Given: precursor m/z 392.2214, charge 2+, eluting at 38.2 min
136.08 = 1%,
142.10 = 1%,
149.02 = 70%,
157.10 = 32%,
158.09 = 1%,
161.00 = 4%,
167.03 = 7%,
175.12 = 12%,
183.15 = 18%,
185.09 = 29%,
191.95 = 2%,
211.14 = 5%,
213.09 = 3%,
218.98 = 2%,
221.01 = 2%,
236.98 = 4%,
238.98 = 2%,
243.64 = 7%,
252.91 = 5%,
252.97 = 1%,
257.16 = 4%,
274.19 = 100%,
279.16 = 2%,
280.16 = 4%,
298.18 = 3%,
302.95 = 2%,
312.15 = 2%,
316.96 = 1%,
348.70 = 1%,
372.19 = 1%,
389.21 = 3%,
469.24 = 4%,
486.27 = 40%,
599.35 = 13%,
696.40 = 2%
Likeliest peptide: SPLPDVR
Match confidence: 0.99
Also possible: -
PTMs: none
Theoretical neutral mass: 782.4287 Da
Mass error: -0.5 ppm
Explained intensity: 73%
Bond coverage: 6 of 6
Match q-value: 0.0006
Protein match: Proteasome activator complex subunit 4 C-terminal domain-containing protein (PTSG_08916, F2UL26)
Position in protein: 562-568
Species: Salpingoeca rosetta
Measured neutral mass: 782.428 Da
Order not fixed by the main ion series: none
Identified fragments: 157.10 a2, 158.09 y1-NH3, 175.12 y1, 183.15 internal PL-CO, 185.09 b2, 211.14 internal PL, 213.09 internal PD, 243.64 y4++, 257.16 y2-NH3, 274.19 y2, 280.16 b3-H2O, 298.18 b3, 312.15 internal PDV, 348.70 y6++, 372.19 y3-NH3, 389.21 y3, 469.24 y4-NH3, 486.27 y4, 599.35 y5, 696.40 y6

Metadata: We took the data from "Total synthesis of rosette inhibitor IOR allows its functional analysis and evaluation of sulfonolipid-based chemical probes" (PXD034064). Cleavage enzyme: trypsin.